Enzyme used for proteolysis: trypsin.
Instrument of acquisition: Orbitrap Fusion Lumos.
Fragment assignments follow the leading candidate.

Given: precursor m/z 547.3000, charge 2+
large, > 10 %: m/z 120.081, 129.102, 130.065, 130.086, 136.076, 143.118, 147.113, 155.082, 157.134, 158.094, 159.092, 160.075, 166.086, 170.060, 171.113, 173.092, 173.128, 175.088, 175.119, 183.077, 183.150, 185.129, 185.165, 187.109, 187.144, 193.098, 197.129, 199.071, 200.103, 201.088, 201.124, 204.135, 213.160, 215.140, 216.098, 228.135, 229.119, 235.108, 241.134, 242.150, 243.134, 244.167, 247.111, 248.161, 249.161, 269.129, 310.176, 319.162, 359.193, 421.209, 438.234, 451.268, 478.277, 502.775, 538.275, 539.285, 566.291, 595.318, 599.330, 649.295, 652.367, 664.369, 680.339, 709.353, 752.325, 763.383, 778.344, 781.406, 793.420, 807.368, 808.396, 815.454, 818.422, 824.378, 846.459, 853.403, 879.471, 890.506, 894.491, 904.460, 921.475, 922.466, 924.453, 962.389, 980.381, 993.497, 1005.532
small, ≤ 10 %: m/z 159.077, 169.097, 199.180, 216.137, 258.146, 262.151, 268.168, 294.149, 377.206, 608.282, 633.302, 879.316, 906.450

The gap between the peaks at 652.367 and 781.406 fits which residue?
The two peaks differ by 129.039; this matches glutamate (E), residue mass 129.043.

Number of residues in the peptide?
9 residues in total.

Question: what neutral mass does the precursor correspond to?
Take the m/z, subtract 1.00728, multiply what remains by 2, and you get 1092.585 Da.

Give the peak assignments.
m/z 147.113: y1 +K
m/z 310.176: y2 +Y
m/z 438.234: y3 +Q
m/z 539.285: y4 +T
m/z 652.367: y5 +L
m/z 781.406: y6 +E
m/z 894.491: y7 +L
m/z 200.103: b2 +AQ
m/z 129.102: y1-H2O
m/z 130.086: y1-NH3
m/z 421.209: y3-NH3
m/z 1005.532: y8-NH3
m/z 502.775: y8-H2O++
m/z 183.077: b2-NH3
m/z 136.076: Y immonium

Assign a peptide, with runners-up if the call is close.
AQLELTQYK
Est. probability: 0.99

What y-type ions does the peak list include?
y1, y2, y3, y4, y5, y6 and y7.

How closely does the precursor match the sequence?
We calculate m/z 547.2980, so the error is +3.6 ppm.